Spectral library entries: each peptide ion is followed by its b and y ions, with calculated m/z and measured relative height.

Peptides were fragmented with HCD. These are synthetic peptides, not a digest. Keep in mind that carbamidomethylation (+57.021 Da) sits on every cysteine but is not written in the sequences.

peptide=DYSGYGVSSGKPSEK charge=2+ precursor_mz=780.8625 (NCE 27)
<peaks>
147.11	29 [y1]
279.10	50 [b2]
423.15	32 [b4]
460.24	85 [y4]
569.79	32 [y11^2]
586.21	19 [b5]
598.30	50 [y12^2]
641.82	84 [y13^2]
723.35	33 [y14^2]
742.30	23 [b7]
819.42	100 [y8]
975.51	97 [y10]
1138.57	19 [y11]
1195.60	29 [y12]
1282.63	21 [y13]
</peaks>

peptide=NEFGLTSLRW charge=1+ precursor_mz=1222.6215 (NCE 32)
<peaks>
244.09	15 [b2]
361.20	14 [y2]
391.16	17 [b3]
448.18	32 [b4]
474.28	10 [y3]
662.31	14 [b6]
979.54	100 [y8]
1018.53	51 [b9]
</peaks>

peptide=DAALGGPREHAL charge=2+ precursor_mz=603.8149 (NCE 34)
<peaks>
132.10	4 [y1]
187.07	71 [b2]
203.14	9 [y2]
258.11	84 [b3]
340.20	5 [y3]
361.70	1 [y6^2]
371.19	5 [b4]
390.21	2 [y7^2]
418.72	12 [y8^2]
428.21	2 [b5]
434.22	1 [b9^2]
469.24	2 [y4]
475.26	19 [y9^2]
485.24	1 [b6]
502.75	26 [b10^2]
510.78	15 [y10^2]
538.27	9 [b11^2]
546.30	6 [y11^2]
625.34	1 [y5]
722.39	10 [y6]
738.39	2 [b8]
779.42	20 [y7]
836.44	100 [y8]
867.43	13 [b9]
949.52	28 [y9]
1004.49	8 [b10]
1020.56	10 [y10]
</peaks>

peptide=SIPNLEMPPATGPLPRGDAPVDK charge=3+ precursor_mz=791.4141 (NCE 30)
<peaks>
147.11	5 [y1]
201.12	2 [b2]
262.14	4 [y2]
458.26	2 [y4]
529.30	6 [y5]
611.33	1 [y12^2]
661.86	2 [y13^2]
745.90	13 [y15^2]
794.43	100 [y16^2]
859.95	16 [y17^2]
924.47	10 [y18^2]
954.50	2 [y9]
981.01	6 [y19^2]
1038.03	3 [y20^2]
1086.56	4 [y21^2]
1221.66	1 [y12]
1490.80	2 [y15]
1587.85	2 [y16]
</peaks>

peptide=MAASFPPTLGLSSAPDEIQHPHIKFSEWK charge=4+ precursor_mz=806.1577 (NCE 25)
<peaks>
147.11	8 [y1]
203.08	16 [b2]
274.12	11 [b3]
333.19	15 [y2]
361.15	6 [b4]
508.22	14 [b5]
586.32	6 [y9^2]
630.99	7 [y15^3]
654.85	6 [y10^2]
696.34	10 [y5]
718.88	8 [y11^2]
750.38	9 [y19^3]
769.39	8 [y20^3]
775.42	10 [y12^2]
800.07	16 [b23^3]
803.38	9 [b8]
807.09	82 [y21^3]
824.43	10 [y6]
839.94	10 [y13^2]
905.47	100 [y24^3]
916.46	6 [b9]
945.98	89 [y15^2]
954.49	11 [y25^3]
973.48	23 [b10]
981.50	22 [y16^2]
983.50	5 [y26^3]
1025.01	20 [y17^2]
1068.53	37 [y18^2]
1086.57	7 [b11]
1125.07	6 [y19^2]
1153.58	16 [y20^2]
1171.63	11 [y9]
</peaks>

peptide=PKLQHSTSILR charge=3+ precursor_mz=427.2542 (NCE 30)
<peaks>
175.12	27 [y1]
226.15	18 [b2]
288.20	12 [y2]
302.68	26 [b5^2]
339.24	6 [b3]
346.20	15 [b6^2]
396.72	3 [b7^2]
401.29	12 [y3]
407.23	52 [y7^2]
440.24	3 [b8^2]
467.30	3 [b4]
471.26	6 [y8^2]
488.32	52 [y4]
527.80	35 [y9^2]
589.37	74 [y5]
591.85	91 [y10^2]
604.36	8 [b5]
676.40	100 [y6]
813.46	53 [y7]
879.47	1 [b8]
941.52	11 [y8]
1054.60	5 [y9]
</peaks>